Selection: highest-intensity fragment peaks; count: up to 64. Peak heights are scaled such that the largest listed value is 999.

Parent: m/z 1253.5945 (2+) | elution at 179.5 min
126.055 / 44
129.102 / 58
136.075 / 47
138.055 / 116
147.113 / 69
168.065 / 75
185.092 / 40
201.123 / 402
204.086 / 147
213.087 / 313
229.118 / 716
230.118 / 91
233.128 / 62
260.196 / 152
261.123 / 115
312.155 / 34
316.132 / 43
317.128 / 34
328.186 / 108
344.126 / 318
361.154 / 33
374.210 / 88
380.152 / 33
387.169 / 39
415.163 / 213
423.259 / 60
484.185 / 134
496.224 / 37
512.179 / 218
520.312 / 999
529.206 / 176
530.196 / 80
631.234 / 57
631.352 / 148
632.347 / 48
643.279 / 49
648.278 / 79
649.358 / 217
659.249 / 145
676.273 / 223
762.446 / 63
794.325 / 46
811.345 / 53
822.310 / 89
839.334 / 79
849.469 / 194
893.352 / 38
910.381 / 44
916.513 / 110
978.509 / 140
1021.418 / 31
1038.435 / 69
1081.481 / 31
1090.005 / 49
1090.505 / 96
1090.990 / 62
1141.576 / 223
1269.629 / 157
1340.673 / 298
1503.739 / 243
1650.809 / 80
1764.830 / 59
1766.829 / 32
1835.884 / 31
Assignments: y1 at 147.113, y2 at 260.196, y3 at 423.259, y4 at 520.312, y5 at 649.358, y6 at 762.446, y7 at 849.469, y8 at 978.509, y9 at 1141.576, y10 at 1269.629, y11 at 1340.673, y12 at 1503.739, y13 at 1650.809, y14 at 1764.830, y15 at 1835.884, y18^2+ at 1090.005, b2 at 229.118, b3 at 328.186, y1-H2O at 129.102, y5-H2O at 631.352, y18-NH3^2+ at 1081.481, a2 at 201.123, internal-PD-CO at 185.092, internal-PD at 213.087, internal-PY-CO at 233.128, internal-PY at 261.123, internal-VPD at 312.155, internal-MAN at 317.128, internal-PDM at 344.126, internal-PYL at 374.210, internal-PDMA at 415.163, internal-PDMAN at 529.206, internal-PDMANF at 676.273, Y immonium at 136.075, y18^2+ isotope at 1090.505
Candidates: {"DLVPDMANFYAQYESIEPYLK": 0.99}
Theoretical neutral mass: 2505.1774 Da; Error: -1.2 ppm; Matched intensity: 75%; Residues the ladder does not order: D1-L2, P4-M6

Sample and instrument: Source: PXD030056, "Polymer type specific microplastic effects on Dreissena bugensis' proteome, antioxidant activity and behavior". The sample comes from Dreissena rostriformis bugensis. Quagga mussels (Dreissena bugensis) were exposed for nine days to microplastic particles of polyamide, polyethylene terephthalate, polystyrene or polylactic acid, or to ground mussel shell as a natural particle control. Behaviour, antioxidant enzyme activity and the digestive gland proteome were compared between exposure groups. Conditions of this sample: material: digestive gland. The protease here was trypsin. Acquired on Q Exactive HF-X.